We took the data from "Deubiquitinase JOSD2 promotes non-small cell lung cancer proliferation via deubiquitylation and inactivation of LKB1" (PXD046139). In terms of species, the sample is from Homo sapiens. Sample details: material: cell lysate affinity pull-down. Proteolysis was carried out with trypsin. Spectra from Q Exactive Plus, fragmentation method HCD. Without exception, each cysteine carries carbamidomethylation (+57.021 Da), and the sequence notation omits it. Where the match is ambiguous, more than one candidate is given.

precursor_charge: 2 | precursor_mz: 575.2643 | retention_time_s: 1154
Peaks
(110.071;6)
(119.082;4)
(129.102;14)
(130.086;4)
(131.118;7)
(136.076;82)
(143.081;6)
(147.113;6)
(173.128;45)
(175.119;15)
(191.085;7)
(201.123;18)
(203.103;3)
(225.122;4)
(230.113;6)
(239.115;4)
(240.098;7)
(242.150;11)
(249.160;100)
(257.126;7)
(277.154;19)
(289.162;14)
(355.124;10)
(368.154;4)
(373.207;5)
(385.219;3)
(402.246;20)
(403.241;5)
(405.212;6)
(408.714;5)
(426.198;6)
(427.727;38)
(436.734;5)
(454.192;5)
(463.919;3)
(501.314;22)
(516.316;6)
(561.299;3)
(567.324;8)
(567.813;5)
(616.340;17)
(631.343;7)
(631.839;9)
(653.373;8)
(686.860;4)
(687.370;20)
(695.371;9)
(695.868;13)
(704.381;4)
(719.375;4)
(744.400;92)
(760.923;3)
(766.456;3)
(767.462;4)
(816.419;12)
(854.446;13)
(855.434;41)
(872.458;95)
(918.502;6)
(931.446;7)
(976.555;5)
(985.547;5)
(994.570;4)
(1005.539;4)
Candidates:
* SMDPSALASDR	probable, 90%
Molecular formula: C45H76N14O19S; Matched intensity: 5%; Bond coverage: 4 of 10; From protein: DDB1- and CUL4-associated factor 4 (DCAF4, Q8WV16); Position in protein: 163-173; Observed mass: 1148.514 Da
Interpreted peaks: 175.119: y(1) +R, 561.299: y(5), 816.419: y(8) +PSA, 408.714: y(8)++, 931.446: y(9) +D, 191.085: a(2)